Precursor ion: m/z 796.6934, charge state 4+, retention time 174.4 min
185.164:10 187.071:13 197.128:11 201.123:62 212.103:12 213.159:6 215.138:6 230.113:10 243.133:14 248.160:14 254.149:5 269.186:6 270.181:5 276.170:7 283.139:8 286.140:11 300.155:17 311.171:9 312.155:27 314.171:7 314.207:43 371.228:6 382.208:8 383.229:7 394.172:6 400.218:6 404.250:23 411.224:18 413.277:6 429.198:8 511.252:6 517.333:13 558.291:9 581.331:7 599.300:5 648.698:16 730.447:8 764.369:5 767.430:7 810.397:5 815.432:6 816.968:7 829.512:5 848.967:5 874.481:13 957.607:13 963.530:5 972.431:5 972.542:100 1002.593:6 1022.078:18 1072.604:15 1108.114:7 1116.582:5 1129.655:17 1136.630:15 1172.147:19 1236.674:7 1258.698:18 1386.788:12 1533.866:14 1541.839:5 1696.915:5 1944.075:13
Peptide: SLIVGELEAGATVPVDVFKEGDKVNVLGVTK
Certainty: 0.99
Modifications: none
Molecular formula: C143H239N35O46
Calculated monoisotopic mass: 3182.7438 Da
Share of listed intensity explained: 87%
Cleavages seen: 22 of 30
From protein: Large ribosomal subunit protein uL3 (rplC, Q8KAH2)
Species: Chlorobaculum tepidum
Order not fixed by the main ion series: S1-L2, G5-L7, P14-V15, G21-D22, N25-V26, G28-V29, T30-K31
Marked peaks: internal IV-CO at 185.164, internal GE at 187.071, internal VP at 197.128, b2 at 201.123, internal GAT-H2O at 212.103, internal IV at 213.159, internal EL-CO at 215.138, internal GAT at 230.113, internal EL at 243.133, y2 at 248.160, internal IVG at 270.181, internal FK at 276.170, internal VGE at 286.140, internal GEL at 300.155, internal PVD at 312.155, internal LEA at 314.171, b3 at 314.207, internal LGVT at 371.228, internal GDKV at 400.218, y4 at 404.250, internal VPVD at 411.224, b4 at 413.277, internal GELE at 429.198, y5 at 517.333, internal PVDVF at 558.291, b6-H2O at 581.331, y18 3+ at 648.698, y7 at 730.447, y14 2+ at 767.430, y15 2+ at 816.968, y8 at 829.512, y16 2+ at 874.481, y9 at 957.607, b19 2+ at 963.530, y18 2+ at 972.542, y19 2+ at 1022.078, y20 2+ at 1072.604, y21 2+ at 1108.114, y11 at 1129.655, y22 2+ at 1136.630, y23 2+ at 1172.147, y24 2+ at 1236.674, y12 at 1258.698, y13 at 1386.788, y14 at 1533.866, y18 at 1944.075

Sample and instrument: The sample was sourced from Chlorobaculum tepidum TLS. enzyme=trypsin. Fragmentation was done with HCD.